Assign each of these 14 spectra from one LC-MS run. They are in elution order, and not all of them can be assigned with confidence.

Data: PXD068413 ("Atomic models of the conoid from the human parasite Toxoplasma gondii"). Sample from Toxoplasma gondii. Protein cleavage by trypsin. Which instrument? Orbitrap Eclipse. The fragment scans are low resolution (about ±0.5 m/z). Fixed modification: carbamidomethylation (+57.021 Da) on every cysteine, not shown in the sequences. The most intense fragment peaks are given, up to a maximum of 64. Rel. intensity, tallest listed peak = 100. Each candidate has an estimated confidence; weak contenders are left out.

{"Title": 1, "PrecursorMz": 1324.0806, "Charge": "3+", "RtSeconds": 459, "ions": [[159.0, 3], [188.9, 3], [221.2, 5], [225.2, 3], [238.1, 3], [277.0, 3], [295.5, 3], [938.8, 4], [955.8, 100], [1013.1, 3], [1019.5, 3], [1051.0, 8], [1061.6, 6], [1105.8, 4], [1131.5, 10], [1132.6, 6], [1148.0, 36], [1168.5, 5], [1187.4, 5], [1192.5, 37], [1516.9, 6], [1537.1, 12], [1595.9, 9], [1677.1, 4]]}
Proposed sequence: unidentified
Measured neutral mass: 3969.220 Da

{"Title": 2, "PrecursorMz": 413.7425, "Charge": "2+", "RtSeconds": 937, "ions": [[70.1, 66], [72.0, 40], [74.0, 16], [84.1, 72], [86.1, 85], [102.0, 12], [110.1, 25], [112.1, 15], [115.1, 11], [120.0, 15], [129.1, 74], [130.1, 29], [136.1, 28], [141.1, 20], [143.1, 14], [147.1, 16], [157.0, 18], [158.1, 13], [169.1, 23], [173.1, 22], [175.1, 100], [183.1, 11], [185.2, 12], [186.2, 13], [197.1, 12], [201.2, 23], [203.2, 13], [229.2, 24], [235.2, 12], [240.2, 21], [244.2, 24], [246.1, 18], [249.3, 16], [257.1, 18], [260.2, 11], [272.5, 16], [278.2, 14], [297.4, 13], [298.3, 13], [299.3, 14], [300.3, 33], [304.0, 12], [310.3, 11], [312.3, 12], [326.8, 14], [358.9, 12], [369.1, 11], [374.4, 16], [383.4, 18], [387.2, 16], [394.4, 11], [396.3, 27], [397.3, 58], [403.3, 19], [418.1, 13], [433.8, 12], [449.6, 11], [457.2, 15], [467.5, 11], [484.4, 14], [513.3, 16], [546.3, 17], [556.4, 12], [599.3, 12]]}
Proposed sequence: unassigned
Measured neutral mass: 825.470 Da

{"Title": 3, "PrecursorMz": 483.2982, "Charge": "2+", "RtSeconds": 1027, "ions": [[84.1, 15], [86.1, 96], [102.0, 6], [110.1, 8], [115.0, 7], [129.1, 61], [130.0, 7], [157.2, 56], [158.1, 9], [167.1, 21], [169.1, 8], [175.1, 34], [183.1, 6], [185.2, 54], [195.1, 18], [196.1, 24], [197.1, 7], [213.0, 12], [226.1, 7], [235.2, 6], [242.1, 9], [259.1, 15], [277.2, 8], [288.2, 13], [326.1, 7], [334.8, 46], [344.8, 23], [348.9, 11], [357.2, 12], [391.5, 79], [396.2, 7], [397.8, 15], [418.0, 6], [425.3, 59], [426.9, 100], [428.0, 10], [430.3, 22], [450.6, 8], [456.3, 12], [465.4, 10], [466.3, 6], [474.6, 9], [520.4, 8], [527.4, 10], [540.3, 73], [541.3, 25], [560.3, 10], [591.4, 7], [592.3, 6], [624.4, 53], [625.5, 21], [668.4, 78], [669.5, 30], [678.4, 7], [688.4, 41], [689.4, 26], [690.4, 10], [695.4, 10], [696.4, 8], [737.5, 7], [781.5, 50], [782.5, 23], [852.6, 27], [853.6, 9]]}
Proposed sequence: LALKDHLR
Assignment confidence: 0.99
Other candidates: n/a
Explained intensity: 52%; Backbone bonds with an ion: 7 of 7; Measured neutral mass: 964.582 Da
Annotated peaks:
imm(H): 110.1
a2 or y1-H2O: 157.2
b2-H2O: 167.1
y1: 175.1
b2: 185.2
y2: 288.2
y5++: 334.8
y6++: 391.5
b7++: 396.2
y3: 425.3
y7++: 426.9
y4: 540.3
y5: 668.4
y5 13C: 669.5
b6: 678.4
y6: 781.5
y6 13C: 782.5
y7: 852.6
y7 13C: 853.6

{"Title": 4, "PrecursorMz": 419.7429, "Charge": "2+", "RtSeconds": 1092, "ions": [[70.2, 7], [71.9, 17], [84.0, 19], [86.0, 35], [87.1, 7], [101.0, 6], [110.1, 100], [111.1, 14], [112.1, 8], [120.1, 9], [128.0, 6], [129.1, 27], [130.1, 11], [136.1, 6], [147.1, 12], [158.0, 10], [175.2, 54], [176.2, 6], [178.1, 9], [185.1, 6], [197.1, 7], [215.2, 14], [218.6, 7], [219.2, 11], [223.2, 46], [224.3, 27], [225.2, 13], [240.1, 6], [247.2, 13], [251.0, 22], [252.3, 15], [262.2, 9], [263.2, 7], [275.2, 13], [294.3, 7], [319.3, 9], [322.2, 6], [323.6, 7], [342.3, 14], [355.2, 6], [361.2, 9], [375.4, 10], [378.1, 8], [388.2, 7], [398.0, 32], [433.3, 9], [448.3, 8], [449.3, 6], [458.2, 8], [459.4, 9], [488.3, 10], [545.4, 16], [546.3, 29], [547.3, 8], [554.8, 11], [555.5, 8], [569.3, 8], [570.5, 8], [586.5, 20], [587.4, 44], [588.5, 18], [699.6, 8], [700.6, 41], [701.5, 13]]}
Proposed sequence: HLAELQK
Assignment confidence: 0.80
Other candidates: none of these [0.20]
Measured neutral mass: 837.471 Da
Annotated peaks:
imm(L/I): 86.0
y1-H2O: 129.1
y1: 147.1
a2: 223.2
y2: 275.2
a3: 294.3
b3: 322.2
y3: 388.2
b4-H2O: 433.3
b5-H2O: 546.3
b5-H2O 13C: 547.3
y6: 701.5

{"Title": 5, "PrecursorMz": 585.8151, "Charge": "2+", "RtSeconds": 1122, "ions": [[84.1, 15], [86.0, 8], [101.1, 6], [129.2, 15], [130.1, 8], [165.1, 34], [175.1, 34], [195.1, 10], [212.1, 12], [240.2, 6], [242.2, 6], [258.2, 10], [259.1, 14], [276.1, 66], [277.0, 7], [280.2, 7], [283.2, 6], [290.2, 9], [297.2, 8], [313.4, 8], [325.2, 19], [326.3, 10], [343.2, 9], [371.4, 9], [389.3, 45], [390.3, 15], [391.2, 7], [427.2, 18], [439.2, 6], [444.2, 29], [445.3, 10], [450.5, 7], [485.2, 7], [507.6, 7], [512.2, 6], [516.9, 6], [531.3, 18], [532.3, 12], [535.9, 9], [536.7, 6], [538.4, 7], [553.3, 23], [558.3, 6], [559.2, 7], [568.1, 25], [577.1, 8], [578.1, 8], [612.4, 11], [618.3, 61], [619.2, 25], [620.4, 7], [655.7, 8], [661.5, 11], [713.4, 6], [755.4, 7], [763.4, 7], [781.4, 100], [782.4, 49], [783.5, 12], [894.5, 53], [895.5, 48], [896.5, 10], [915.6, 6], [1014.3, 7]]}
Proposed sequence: no peptide assigned
Measured neutral mass: 1169.616 Da

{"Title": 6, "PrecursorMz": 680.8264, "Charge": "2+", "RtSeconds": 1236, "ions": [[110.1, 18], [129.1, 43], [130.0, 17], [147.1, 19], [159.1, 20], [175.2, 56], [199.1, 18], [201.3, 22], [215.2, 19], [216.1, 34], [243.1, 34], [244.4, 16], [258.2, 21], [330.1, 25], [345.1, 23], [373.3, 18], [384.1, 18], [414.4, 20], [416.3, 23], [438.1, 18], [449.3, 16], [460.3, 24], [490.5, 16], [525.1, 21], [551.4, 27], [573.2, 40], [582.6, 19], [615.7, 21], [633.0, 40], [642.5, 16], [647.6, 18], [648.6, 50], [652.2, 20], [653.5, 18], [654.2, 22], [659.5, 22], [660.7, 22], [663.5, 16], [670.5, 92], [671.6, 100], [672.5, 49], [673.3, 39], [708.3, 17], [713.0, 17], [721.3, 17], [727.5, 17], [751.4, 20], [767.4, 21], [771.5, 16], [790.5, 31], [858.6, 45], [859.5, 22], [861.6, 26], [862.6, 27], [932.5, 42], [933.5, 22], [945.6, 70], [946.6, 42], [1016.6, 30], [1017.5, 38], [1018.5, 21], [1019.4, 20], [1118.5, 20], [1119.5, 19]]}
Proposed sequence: QNSVAASAAGDVDR
Assignment confidence: 0.40
Other candidates: none of these [0.60]
Measured neutral mass: 1359.638 Da
Annotated peaks:
y1: 175.2
a2: 215.2
b2: 243.1
b3: 330.1
parent-H2O++: 671.6
y8: 790.5
y9: 861.6
y10: 932.5
y10 13C: 933.5
y12: 1118.5

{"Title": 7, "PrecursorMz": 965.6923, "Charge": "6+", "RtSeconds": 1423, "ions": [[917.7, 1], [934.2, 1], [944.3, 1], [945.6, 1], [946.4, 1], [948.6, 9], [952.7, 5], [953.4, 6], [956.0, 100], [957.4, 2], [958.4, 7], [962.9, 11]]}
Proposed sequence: none found
Measured neutral mass: 5788.110 Da

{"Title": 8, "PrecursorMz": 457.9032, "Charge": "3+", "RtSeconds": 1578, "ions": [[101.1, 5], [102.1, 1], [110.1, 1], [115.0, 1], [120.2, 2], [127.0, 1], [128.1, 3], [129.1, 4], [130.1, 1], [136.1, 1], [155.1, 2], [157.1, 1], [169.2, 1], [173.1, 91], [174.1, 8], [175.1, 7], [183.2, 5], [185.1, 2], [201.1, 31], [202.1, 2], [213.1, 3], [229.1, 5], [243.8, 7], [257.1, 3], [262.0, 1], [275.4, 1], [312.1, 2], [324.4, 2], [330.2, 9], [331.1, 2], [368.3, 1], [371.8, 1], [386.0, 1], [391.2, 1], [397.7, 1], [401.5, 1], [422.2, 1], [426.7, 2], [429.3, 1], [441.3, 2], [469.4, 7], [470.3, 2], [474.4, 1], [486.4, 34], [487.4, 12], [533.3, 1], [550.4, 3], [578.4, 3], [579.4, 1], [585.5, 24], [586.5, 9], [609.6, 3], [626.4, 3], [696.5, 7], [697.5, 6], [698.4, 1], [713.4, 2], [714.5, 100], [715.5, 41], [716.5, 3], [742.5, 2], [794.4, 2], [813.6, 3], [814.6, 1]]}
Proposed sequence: not identified
Measured neutral mass: 1370.688 Da

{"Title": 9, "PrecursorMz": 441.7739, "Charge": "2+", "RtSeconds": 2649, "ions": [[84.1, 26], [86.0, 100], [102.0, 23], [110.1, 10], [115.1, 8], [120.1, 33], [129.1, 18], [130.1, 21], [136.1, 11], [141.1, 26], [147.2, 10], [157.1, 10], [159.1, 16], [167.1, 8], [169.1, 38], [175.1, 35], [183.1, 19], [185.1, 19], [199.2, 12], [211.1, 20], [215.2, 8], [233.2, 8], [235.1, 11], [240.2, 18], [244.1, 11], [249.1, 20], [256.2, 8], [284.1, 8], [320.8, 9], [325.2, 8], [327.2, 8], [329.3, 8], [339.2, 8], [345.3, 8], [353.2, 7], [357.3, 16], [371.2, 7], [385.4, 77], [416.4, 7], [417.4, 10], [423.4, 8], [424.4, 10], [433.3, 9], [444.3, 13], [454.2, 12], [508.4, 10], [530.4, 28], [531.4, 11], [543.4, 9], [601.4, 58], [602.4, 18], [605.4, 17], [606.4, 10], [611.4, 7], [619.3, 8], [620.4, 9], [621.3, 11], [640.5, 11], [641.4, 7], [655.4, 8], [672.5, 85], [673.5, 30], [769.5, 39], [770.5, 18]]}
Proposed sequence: LPAALLER
Assignment confidence: 0.95
Other candidates: n/a
Explained intensity: 39%; Backbone bonds with an ion: 6 of 7; Measured neutral mass: 881.533 Da
Annotated peaks:
y1: 175.1
a2: 183.1
b2: 211.1
b4: 353.2
y7++: 385.4
y3: 417.4
y4: 530.4
y4 13C: 531.4
y5: 601.4
y5 13C: 602.4
y6-NH3: 655.4
y6: 672.5
y6 13C: 673.5
y7: 769.5
y7 13C: 770.5

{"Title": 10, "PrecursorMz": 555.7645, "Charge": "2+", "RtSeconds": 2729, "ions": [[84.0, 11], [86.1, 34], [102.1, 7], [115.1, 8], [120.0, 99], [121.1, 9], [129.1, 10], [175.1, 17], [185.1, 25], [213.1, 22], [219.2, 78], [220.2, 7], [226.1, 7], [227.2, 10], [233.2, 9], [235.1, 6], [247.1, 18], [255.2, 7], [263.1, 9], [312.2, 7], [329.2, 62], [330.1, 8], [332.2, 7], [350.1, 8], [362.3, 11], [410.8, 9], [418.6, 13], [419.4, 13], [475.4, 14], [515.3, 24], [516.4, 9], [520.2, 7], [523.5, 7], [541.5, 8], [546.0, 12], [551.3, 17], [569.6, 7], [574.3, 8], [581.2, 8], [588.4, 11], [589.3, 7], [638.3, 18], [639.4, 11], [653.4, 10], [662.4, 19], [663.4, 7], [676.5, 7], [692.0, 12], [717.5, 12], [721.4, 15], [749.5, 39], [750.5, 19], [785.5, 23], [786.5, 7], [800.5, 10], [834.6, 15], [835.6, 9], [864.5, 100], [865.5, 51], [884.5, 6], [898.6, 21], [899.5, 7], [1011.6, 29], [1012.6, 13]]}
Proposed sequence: VFDSFADGPR
Assignment confidence: 0.98
Other candidates: n/a
Explained intensity: 52%; Backbone bonds with an ion: 7 of 9; Measured neutral mass: 1109.514 Da
Annotated peaks:
imm(F): 120.0
y1: 175.1
a2: 219.2
y2-NH3: 255.2
y3-NH3: 312.2
y3: 329.2
b3: 362.3
y5: 515.3
y5 13C: 516.4
y6: 662.4
y6 13C: 663.4
y7: 749.5
y7 13C: 750.5
y8: 864.5
y8 13C: 865.5
y9: 1011.6
y9 13C: 1012.6

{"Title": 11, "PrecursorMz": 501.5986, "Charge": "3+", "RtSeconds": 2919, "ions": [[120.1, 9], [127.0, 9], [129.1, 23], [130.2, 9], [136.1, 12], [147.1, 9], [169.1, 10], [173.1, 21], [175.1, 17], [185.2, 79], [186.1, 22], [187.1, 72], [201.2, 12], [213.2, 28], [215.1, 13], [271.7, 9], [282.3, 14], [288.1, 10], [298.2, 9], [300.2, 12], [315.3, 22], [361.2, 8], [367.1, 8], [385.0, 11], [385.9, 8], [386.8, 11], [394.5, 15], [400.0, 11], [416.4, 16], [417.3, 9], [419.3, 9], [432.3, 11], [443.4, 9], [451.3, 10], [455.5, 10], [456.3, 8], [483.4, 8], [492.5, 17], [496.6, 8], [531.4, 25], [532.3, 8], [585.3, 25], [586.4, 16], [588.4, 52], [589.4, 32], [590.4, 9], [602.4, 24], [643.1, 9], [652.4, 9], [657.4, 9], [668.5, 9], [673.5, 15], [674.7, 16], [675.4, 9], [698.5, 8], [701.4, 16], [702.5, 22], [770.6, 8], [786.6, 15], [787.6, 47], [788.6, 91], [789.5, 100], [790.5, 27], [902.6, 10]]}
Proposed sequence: not identified
Measured neutral mass: 1501.774 Da

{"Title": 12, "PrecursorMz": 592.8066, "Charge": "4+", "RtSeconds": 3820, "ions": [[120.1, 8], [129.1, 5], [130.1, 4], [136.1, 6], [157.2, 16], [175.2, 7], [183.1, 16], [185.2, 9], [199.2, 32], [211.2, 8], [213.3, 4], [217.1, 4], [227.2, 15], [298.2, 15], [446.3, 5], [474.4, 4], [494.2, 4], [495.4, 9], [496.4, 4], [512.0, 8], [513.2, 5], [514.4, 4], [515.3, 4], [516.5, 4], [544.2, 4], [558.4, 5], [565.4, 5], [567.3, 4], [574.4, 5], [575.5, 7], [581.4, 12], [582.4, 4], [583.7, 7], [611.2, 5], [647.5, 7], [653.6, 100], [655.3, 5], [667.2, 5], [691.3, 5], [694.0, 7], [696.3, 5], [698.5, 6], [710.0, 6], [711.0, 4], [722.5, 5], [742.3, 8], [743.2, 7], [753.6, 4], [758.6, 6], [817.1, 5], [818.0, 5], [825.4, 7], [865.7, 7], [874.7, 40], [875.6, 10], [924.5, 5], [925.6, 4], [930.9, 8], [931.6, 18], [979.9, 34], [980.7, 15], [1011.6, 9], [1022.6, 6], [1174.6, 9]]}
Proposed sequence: IIAIPIDDNTKYSVEDYRDK
Assignment confidence: 0.99
Other candidates: n/a
Explained intensity: 49%; Backbone bonds with an ion: 11 of 19; Measured neutral mass: 2367.197 Da
Annotated peaks:
y1-H2O: 129.1
imm(Y): 136.1
a2: 199.2
b2: 227.2
b3: 298.2
y4: 581.4
y4 13C: 582.4
y16+++: 653.6
y5: 696.3
y13++: 817.1
y6: 825.4
y14++: 874.7
y7: 924.5
y16++: 979.9
y8: 1011.6
y9: 1174.6

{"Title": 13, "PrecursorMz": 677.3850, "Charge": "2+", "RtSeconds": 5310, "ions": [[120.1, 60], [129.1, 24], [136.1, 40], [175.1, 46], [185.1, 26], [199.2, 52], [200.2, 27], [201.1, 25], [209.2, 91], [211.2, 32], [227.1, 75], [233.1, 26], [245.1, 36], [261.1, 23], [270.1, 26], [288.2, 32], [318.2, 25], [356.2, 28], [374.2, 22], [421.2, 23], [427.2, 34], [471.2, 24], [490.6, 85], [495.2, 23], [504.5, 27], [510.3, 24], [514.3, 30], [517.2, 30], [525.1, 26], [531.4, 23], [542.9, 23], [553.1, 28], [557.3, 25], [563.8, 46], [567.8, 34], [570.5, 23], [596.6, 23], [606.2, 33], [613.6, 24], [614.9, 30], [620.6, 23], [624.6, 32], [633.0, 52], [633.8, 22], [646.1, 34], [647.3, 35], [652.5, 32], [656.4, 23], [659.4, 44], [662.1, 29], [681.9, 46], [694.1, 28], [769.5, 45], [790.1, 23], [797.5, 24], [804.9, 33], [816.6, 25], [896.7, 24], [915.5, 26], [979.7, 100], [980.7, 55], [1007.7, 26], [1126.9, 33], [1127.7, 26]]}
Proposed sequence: no peptide assigned
Measured neutral mass: 1352.755 Da

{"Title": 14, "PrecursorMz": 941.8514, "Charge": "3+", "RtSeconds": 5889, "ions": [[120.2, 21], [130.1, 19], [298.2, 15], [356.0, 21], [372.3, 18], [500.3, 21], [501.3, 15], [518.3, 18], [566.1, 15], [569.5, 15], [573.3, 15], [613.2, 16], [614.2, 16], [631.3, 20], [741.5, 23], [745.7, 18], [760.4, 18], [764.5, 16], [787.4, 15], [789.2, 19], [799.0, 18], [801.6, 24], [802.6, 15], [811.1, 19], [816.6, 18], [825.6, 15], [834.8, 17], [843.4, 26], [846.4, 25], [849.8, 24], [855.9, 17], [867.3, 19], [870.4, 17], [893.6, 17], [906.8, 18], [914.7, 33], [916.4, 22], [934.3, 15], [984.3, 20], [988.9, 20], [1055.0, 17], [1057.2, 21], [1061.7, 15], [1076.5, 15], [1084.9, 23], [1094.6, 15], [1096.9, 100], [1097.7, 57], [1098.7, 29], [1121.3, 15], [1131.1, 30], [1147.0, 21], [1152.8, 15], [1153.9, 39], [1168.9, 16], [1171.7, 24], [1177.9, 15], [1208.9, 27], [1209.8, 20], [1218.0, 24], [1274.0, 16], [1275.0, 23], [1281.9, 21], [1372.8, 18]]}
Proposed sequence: no reliable match
Measured neutral mass: 2822.532 Da